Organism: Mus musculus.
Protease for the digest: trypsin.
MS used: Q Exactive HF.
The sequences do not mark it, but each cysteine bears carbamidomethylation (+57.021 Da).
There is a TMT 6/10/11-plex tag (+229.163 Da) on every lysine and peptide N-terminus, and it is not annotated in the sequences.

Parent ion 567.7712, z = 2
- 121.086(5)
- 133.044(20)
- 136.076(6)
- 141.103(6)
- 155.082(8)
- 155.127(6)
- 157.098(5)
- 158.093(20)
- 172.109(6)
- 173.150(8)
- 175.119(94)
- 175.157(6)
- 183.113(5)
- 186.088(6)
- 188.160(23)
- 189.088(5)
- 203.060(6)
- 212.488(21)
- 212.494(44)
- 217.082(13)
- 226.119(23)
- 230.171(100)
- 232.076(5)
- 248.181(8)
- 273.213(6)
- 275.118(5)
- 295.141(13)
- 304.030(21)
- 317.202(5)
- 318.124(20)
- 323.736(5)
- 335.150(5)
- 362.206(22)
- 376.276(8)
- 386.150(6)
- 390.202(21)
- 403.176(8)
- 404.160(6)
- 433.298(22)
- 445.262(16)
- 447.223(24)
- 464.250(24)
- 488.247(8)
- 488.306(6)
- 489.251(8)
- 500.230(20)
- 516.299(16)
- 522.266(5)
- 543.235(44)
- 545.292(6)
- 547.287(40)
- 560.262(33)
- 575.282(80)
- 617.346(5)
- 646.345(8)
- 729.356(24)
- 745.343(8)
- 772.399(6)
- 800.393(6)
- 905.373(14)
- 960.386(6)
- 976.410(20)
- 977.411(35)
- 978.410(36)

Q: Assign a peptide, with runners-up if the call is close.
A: CGQPGACR (almost certain, 99%)

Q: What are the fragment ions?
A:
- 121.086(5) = none
- 133.044(20) = imm. C(cam)
- 136.076(6) = none
- 141.103(6) = none
- 155.082(8) = none
- 155.127(6) = none
- 157.098(5) = none
- 158.093(20) = y1-NH3
- 172.109(6) = none
- 173.150(8) = none
- 175.119(94) = y1
- 175.157(6) = none
- 183.113(5) = none
- 186.088(6) = none
- 188.160(23) = none
- 189.088(5) = none
- 203.060(6) = none
- 212.488(21) = none
- 212.494(44) = none
- 217.082(13) = none
- 226.119(23) = internal PGA
- 230.171(100) = intact tag
- 232.076(5) = none
- 248.181(8) = none
- 273.213(6) = none
- 275.118(5) = none
- 295.141(13) = none
- 304.030(21) = none
- 317.202(5) = none
- 318.124(20) = y2-NH3
- 323.736(5) = none
- 335.150(5) = y2
- 362.206(22) = a1
- 376.276(8) = none
- 386.150(6) = internal PGAC
- 390.202(21) = b1
- 403.176(8) = none
- 404.160(6) = none
- 433.298(22) = none
- 445.262(16) = none
- 447.223(24) = b2
- 464.250(24) = none
- 488.247(8) = none
- 488.306(6) = none
- 489.251(8) = none
- 500.230(20) = none
- 516.299(16) = none
- 522.266(5) = none
- 543.235(44) = y5-NH3
- 545.292(6) = none
- 547.287(40) = a3
- 560.262(33) = y5
- 575.282(80) = b3
- 617.346(5) = none
- 646.345(8) = none
- 729.356(24) = b5
- 745.343(8) = y7
- 772.399(6) = a6
- 800.393(6) = b6
- 905.373(14) = none
- 960.386(6) = none
- 976.410(20) = none
- 977.411(35) = none
- 978.410(36) = none

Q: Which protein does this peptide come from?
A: Solute carrier organic anion transporter family member 1A1 (Slco1a1, Q9QXZ6), residues 583 to 590.